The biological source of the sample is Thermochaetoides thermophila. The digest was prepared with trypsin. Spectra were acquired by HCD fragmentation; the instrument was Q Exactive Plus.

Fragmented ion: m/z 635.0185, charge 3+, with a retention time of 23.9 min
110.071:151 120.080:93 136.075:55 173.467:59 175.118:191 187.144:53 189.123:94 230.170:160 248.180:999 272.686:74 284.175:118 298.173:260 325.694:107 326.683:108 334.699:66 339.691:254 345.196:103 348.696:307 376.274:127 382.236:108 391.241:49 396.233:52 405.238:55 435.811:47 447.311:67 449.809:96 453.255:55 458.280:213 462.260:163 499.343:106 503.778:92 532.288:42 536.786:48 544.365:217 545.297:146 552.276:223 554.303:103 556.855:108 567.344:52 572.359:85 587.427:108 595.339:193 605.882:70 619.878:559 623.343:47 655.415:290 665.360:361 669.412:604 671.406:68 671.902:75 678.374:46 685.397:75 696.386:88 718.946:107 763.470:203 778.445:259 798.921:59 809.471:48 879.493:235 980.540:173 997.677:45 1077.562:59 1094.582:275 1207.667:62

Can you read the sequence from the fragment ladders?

Precursor at m/z 635.0185 and 3+, hence neutral mass 1902.034 Da.

y series read C-terminus first; origin at water plus a proton (19.018):
y1 175.118: +156.100 = R
y? 552.276: +377.158 = a gap that this step does not resolve
y? 665.360: +113.084 = L/I
y? 778.445: +113.085 = L/I
y? 879.493: +101.048 = T
y? 980.540: +101.047 = T
y? 1094.582: +114.042 = N
y? 1207.667: +113.085 = L/I
Last y -> MH+ (whole peptide): 695.37 = a gap that this step does not resolve

The b-ion series, read from the N-terminus, with a start of 1.007 (one proton):
b1 345.196: +344.189 = D with the terminal +229.16
b2 458.280: +113.084 = L/I
b3 595.339: +137.059 = H
b4 696.386: +101.047 = T
b5 809.471: +113.085 = L/I

Together the steps give [+229.1629]-DLHTLNTTLL[377.158]R, with each open stretch written as its mass. Any L could be I.

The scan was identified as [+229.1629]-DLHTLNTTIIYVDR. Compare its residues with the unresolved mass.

YVD accounts for the 377.158 gap (calc. 377.159).
Peptide mass: 1902.041 Da (calculated).

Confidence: very high
Annotated peaks:
| m/z | ion |
|---|---|
| 110.071 | imm. H |
| 136.075 | imm. Y |
| 175.118 | y1 |
| 230.170 | whole tag |
| 298.173 | b3^2 |
| 339.691 | b4-18^2 |
| 345.196 | b1 |
| 348.696 | b4^2 |
| 396.233 | b5-18^2 |
| 405.238 | b5^2 |
| 453.255 | b6-18^2 |
| 458.280 | b2 |
| 462.260 | b6^2 |
| 503.778 | b7-18^2 |
| 552.276 | y4 |
| 554.303 | b8-18^2 |
| 567.344 | a3 |
| 595.339 | b3 |
| 665.360 | y5 |
| 678.374 | b4-18 |
| 696.386 | b4 |
| 778.445 | y6 |
| 809.471 | b5 |
| 879.493 | y7 |
| 980.540 | y8 |
| 1077.562 | y9-17 |
| 1094.582 | y9 |
| 1207.667 | y10 |